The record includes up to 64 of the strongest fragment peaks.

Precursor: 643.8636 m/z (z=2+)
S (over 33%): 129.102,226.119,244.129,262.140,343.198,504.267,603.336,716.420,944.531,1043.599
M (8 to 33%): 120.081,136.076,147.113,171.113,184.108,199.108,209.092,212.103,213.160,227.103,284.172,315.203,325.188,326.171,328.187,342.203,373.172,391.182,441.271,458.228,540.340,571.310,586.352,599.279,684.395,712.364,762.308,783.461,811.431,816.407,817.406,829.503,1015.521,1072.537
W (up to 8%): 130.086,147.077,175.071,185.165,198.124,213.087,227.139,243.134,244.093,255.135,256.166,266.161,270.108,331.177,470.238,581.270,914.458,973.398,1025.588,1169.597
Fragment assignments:
| m/z | ion |
|---|---|
| 147.113 | y1 +K |
| 262.140 | y2 +D |
| 391.182 | y3 +E |
| 504.267 | y4 +L |
| 603.336 | y5 +V |
| 716.420 | y6 +I |
| 829.503 | y7 +L |
| 944.531 | y8 +D |
| 1043.599 | y9 +V |
| 586.352 | y10(2+) +K |
| 244.129 | b2 +DK |
| 343.198 | b3 +V |
| 458.228 | b4 +D |
| 571.310 | b5 +L |
| 684.395 | b6 +I |
| 783.461 | b7 +V |
| 1025.588 | b9 +LE |
| 129.102 | y1-H2O |
| 130.086 | y1-NH3 |
| 373.172 | y3-H2O |
| 226.119 | b2-H2O |
| 227.103 | b2-NH3 |
| 325.188 | b3-H2O |
| 326.171 | b3-NH3 |
| 315.203 | a3 |
| 185.165 | internal IV-CO |
| 213.160 | internal IV |
| 243.134 | internal LE |
| 328.187 | internal VDL |
| 342.203 | internal DLI |
| 441.271 | internal VDLI |
Top hit: DKVDLIVLEDK, 99%
Modified residues: none | Monoisotopic mass: 1285.7129 Da | Mass error: -0.2 ppm | Share of listed intensity explained: 70% | Cleavages seen: 10 of 10 | Neutral mass: 1285.713 Da | Order not fixed by the main ion series: none

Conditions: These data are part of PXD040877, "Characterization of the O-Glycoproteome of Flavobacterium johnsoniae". Sample source (organism): Flavobacterium johnsoniae UW101. Experimental condition: strain: UW101; extract: SDS-PAGE gel bands, trypsin digest. Protease used: trypsin. Instrument of acquisition: Orbitrap Fusion Lumos.